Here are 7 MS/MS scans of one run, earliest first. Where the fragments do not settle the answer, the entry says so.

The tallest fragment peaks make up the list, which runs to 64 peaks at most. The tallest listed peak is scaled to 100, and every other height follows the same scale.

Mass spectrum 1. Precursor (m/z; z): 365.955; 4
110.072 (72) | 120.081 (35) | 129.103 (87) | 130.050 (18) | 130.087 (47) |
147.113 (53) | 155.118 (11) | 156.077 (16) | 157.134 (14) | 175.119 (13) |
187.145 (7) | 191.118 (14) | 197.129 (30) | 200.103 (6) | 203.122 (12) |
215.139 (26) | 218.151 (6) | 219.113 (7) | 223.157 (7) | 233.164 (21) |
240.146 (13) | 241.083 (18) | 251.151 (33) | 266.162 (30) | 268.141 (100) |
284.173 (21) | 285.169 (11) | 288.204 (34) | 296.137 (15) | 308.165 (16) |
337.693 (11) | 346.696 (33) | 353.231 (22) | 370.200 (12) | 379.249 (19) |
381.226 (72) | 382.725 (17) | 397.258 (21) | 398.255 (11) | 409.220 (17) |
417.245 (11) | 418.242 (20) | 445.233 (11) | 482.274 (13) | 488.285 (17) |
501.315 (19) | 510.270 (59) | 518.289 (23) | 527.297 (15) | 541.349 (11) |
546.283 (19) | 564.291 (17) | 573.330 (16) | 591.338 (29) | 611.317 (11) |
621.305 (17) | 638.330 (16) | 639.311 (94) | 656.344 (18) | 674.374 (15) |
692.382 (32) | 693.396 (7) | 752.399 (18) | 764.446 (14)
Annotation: 147.113 -> y1 +K, 284.173 -> y2 +H, 397.258 -> y3 +L, 591.338 -> y5 +GH, 692.382 -> y6 +T, 346.696 -> y6++, 285.169 -> b2 +QR, 398.255 -> b3 +L, 527.297 -> b4 +E, 656.344 -> b5 +E, 129.103 -> y1-H2O, 130.087 -> y1-NH3, 266.162 -> y2-H2O, 379.249 -> y3-H2O, 674.374 -> y6-H2O, 337.693 -> y6-H2O++, 268.141 -> b2-NH3, 381.226 -> b3-NH3, 191.118 -> b3-NH3++, 510.270 -> b4-NH3, 638.330 -> b5-H2O, 639.311 -> b5-NH3, 752.399 -> b6-NH3, 187.145 -> internal IT-CO, 197.129 -> internal IT-H2O, 215.139 -> internal IT, 223.157 -> internal HL-CO, 251.151 -> internal HL, 296.137 -> internal TGH, 409.220 -> internal ITGH, 445.233 -> internal GHLH, 110.072 -> immonium H
Proposed sequence: QRLEEITGHLHK (confidence 99%)
PTMs: none
Elemental formula: C63H105N21O19
Calculated mass: 1459.7896 Da
Cleavages seen: 9 of 11

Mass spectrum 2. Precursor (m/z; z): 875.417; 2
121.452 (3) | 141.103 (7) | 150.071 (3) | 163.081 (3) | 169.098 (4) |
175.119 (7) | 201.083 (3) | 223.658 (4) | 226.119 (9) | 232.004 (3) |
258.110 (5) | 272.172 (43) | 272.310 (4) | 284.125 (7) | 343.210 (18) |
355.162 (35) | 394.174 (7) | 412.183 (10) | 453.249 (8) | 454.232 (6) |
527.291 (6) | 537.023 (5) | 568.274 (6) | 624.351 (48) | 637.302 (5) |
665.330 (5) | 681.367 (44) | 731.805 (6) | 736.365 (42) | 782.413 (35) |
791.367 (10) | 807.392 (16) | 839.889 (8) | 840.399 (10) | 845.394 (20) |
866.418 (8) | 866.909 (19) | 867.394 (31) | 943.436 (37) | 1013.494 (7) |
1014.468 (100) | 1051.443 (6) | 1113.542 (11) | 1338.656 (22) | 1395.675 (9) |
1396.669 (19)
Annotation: 175.119 -> y1 +R, 272.172 -> y2 +P, 343.210 -> y3 +A, 527.291 -> y5 +PS, 624.351 -> y6 +P, 681.367 -> y7 +G, 782.413 -> y8 +T, 1013.494 -> y10 +AC(+57.02), 1338.656 -> y13 +PQ(+0.98)V, 1395.675 -> y14 +G, 791.367 -> y16++ +GE, 839.889 -> y17++ +P, 169.098 -> b2 +AP, 226.119 -> b3 +G, 355.162 -> b4 +E, 412.183 -> b5 +G, 394.174 -> b5-H2O, 1051.443 -> b11-H2O, 141.103 -> a2, 866.418 -> prec-H2O++, 866.909 -> prec-NH3++, 284.125 -> internal PGE, 840.399 -> y17++ iso1
Proposed sequence: APGEGPQ(+0.98)VAC(+57.02)TGPPSAPR (confidence 99%)
PTMs: deamidation on Q7 and carbamidomethylation on C10
Elemental formula: C73H116N22O26S
Calculated mass: 1748.8152 Da
Cleavages seen: 13 of 17

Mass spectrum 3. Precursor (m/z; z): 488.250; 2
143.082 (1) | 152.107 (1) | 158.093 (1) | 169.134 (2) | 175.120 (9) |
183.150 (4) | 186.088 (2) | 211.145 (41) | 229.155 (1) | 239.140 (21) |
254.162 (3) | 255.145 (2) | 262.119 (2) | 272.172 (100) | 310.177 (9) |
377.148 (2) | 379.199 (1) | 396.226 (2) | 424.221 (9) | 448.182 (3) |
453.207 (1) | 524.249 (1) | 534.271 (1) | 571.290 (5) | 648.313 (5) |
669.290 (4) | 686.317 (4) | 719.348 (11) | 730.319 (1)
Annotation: 175.120 -> y1 +R, 272.172 -> y2 +P, 534.271 -> y4 +FD, 648.313 -> y5 +N, 719.348 -> y6 +A, 158.093 -> y1-NH3, 254.162 -> y2-H2O, 255.145 -> y2-NH3, 239.140 -> b2-H2O, 310.177 -> b3-H2O, 424.221 -> b4-H2O, 571.290 -> b5-H2O, 686.317 -> b6-H2O, 229.155 -> a2, 186.088 -> internal AN, 262.119 -> internal NF, 377.148 -> internal NFD, 448.182 -> internal ANFD
Proposed sequence: (+42.01)-TIANFDPR (confidence 99%)
PTMs: acetylation on the N-terminus
Elemental formula: C43H66N12O14
Calculated mass: 974.4821 Da
Cleavages seen: 5 of 7

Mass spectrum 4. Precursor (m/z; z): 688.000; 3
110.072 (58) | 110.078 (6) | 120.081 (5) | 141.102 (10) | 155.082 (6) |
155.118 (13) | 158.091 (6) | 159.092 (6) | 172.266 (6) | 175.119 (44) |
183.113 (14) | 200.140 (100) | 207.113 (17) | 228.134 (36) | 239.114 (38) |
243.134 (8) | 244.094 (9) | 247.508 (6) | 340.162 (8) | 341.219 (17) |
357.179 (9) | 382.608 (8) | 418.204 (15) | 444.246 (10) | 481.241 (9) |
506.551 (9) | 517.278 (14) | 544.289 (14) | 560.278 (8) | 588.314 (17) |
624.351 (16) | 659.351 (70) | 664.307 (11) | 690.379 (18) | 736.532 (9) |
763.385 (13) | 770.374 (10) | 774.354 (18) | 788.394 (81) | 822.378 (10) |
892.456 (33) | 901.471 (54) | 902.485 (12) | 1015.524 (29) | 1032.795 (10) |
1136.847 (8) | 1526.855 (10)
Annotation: 175.119 -> y1 +R, 418.204 -> y3 +QD, 517.278 -> y4 +V, 588.314 -> y5 +A, 659.351 -> y6 +A, 788.394 -> y7 +E, 901.471 -> y8 +I, 1015.524 -> y9 +N, 239.114 -> b2 +HT, 481.241 -> b4 +LE, 158.091 -> y1-NH3, 770.374 -> y7-H2O, 200.140 -> internal NI-CO, 228.134 -> internal NI, 243.134 -> internal LE, 244.094 -> internal QD, 357.179 -> internal NIE, 110.072 -> immonium H, 159.092 -> immonium W
Proposed sequence: HTLEQHNWNIEAAVQDR as its M+1 isotope (confidence 55%) / HTLEQHN(+0.98)WNIEAAVQDR (confidence 20%) / HTLEQ(+0.98)HNWNIEAAVQDR (confidence 15%)

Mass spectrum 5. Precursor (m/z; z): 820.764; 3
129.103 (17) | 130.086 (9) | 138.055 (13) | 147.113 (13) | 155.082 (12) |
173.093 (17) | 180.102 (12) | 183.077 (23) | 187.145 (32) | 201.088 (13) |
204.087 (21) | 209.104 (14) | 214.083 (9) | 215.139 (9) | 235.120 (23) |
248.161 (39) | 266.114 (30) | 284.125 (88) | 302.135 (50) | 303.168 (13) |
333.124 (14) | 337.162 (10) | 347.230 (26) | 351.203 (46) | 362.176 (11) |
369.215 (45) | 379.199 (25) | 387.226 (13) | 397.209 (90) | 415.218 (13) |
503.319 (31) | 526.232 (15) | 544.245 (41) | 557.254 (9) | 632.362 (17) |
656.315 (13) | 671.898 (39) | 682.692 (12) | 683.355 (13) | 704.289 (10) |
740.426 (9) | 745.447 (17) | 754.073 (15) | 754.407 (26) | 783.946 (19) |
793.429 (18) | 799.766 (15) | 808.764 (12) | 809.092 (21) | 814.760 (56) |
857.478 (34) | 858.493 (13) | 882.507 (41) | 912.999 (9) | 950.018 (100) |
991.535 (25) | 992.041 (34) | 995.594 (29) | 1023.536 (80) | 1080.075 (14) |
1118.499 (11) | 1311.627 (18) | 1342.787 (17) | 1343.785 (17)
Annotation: 147.113 -> y1 +K, 248.161 -> y2 +T, 347.230 -> y3 +V, 503.319 -> y5 +GV, 632.362 -> y6 +E, 745.447 -> y7 +L, 882.507 -> y8 +H, 995.594 -> y9 +L, 1342.787 -> y12 +PHI, 671.898 -> y12++, 740.426 -> y13++ +H, 783.946 -> y14++ +S, 857.478 -> y15++ +F, 950.018 -> y17++ +GQ, 1023.536 -> y18++ +M(+15.99), 1080.075 -> y19++ +I, 754.073 -> y20+++ +T, 201.088 -> b2 +EA, 302.135 -> b3 +T, 415.218 -> b4 +I, 1118.499 -> b10, 129.103 -> y1-H2O, 130.086 -> y1-NH3, 215.139 -> y4-NH3++, 912.999 -> y16-NH3++, 991.535 -> y18-CH4SO++, 183.077 -> b2-H2O, 284.125 -> b3-H2O, 397.209 -> b4-H2O, 544.245 -> b5-H2O, 173.093 -> a2, 387.226 -> a4, 814.760 -> prec-H2O+++, 235.120 -> internal HP, 333.124 -> internal M(+15.99)GQ, 362.176 -> internal TIM(+15.99), 754.407 -> y20+++ iso1, 992.041 -> y18-CH4SO++ iso1, 1343.785 -> y12 iso1
Proposed sequence: EATIM(+15.99)GQFSHPHILHLEGVVTK (confidence 99%)
PTMs: oxidation on M5
Elemental formula: C110H174N30O32S
Calculated mass: 2459.2631 Da
Cleavages seen: 16 of 21

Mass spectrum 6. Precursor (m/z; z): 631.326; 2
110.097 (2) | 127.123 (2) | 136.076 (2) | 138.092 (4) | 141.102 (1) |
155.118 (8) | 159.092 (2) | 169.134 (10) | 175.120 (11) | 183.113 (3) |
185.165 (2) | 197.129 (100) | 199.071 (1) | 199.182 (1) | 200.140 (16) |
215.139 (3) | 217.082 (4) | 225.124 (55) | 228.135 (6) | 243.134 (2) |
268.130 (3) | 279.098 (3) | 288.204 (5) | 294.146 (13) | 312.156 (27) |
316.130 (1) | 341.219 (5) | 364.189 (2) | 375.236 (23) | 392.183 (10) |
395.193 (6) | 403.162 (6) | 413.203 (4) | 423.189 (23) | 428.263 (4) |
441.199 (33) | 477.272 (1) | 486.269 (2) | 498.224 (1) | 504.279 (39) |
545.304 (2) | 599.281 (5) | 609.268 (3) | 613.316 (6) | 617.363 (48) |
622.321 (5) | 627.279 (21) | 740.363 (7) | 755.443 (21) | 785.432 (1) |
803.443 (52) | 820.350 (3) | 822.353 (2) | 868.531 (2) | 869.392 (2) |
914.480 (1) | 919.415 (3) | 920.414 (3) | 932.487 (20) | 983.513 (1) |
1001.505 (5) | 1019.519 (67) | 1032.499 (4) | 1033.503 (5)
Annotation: 175.120 -> y1 +R, 288.204 -> y2 +I, 375.236 -> y3 +S, 504.279 -> y4 +E, 617.363 -> y5 +L, 803.443 -> y6 +W, 932.487 -> y7 +E, 1019.519 -> y8 +S, 243.134 -> b2 +(+42.01)-TV, 486.269 -> y4-H2O, 785.432 -> y6-H2O, 914.480 -> y7-H2O, 1001.505 -> y8-H2O, 225.124 -> b2-H2O, 312.156 -> b3-H2O, 441.199 -> b4-H2O, 627.279 -> b5-H2O, 740.363 -> b6-H2O, 215.139 -> a2, 622.321 -> prec-H2O++, 199.071 -> internal SE-H2O, 217.082 -> internal SE, 316.130 -> internal EW, 403.162 -> internal SEW, 159.092 -> immonium W
Proposed sequence: (+42.01)-TVSEWLESIR (confidence 99%)
PTMs: acetylation on the N-terminus
Elemental formula: C56H88N14O19
Calculated mass: 1260.6350 Da
Cleavages seen: 8 of 9

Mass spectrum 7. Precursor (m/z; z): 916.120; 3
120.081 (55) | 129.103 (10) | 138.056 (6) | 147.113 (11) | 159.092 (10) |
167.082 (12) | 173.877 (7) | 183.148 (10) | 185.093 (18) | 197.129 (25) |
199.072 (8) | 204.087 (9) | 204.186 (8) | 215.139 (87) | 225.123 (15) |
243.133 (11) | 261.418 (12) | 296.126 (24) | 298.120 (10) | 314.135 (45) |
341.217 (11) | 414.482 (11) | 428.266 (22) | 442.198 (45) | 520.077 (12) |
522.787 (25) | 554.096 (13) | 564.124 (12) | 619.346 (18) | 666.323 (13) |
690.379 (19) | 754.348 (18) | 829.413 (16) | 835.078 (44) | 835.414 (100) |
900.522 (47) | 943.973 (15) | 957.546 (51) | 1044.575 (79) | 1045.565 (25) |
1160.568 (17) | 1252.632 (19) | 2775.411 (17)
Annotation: 147.113 -> y1 +K, 619.346 -> y5, 690.379 -> y6 +A, 900.522 -> y8 +PL, 957.546 -> y9 +G, 1044.575 -> y10 +S, 522.787 -> y10++, 835.078 -> y22+++, 243.133 -> b2 +EL, 129.103 -> y1-H2O, 225.123 -> b2-H2O, 215.139 -> a2, 167.082 -> internal PS-H2O, 185.093 -> internal PS, 296.126 -> internal PSE-H2O, 314.135 -> internal PSE, 442.198 -> internal PSEQ, 120.081 -> immonium F, 159.092 -> immonium W, 835.414 -> y22+++ iso1
Proposed sequence: ELPSEQQEQWEAFVSGPLAETNKK as its M+1 isotope (confidence 85%) / another sequence or form (confidence 15%)
PTMs: none
Elemental formula: C121H185N31O42
Calculated mass: 2744.3293 Da
Cleavages seen: 7 of 23

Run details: This sample is of Homo sapiens origin. Peptides were produced with trypsin as the protease. Fragment ions were generated by HCD.